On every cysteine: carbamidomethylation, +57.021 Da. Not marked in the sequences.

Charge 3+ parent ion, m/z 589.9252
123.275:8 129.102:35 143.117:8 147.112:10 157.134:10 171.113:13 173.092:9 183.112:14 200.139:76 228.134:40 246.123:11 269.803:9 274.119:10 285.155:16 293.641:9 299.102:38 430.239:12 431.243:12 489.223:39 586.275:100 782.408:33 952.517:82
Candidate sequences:
#1 VALCYGQM(ox)NEPPGCR | 60%
Assignments: y4 (489.223), y5 (586.275), y5^2 (293.641), b2 (171.113), a2 (143.117)

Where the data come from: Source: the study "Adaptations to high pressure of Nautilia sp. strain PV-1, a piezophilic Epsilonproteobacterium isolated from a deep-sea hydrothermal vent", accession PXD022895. Derived from Nautilia sp. PV-1. Experimental condition: strain: PV-1; material: cells; genome: NZ_CP026530. Protease for the digest: trypsin. MS used: Q Exactive HF.